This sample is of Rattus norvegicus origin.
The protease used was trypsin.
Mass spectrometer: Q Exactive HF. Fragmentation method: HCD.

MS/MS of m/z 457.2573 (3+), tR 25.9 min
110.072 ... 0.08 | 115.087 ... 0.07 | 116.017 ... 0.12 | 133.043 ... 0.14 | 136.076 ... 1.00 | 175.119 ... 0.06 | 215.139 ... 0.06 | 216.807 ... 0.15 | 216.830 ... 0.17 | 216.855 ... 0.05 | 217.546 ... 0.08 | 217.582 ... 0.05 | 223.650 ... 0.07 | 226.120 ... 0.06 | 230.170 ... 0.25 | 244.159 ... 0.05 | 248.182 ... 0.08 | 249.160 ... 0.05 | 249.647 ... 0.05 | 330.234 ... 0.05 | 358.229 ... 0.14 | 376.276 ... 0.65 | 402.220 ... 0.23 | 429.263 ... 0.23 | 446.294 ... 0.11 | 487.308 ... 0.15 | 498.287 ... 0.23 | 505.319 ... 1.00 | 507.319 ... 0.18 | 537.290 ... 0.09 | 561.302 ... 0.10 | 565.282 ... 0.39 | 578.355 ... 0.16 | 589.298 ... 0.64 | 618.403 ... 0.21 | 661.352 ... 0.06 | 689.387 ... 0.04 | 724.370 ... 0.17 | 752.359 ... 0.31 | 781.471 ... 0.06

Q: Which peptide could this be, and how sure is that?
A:
1. (tmt)-QAC(cam)YIEK(tmt) (confidence 99%)

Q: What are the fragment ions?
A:
immonium C(cam)	133.043
immonium Y	136.076
intact tag	230.170
y2-H2O++	244.159
a1	330.234
b1	358.229
y1	376.276
b2	429.263
y2-H2O	487.308
y2	505.319
a3	561.302
b3	589.298
y3	618.403
a4	724.370
b4	752.359
y4	781.471

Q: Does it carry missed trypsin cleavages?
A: No missed sites.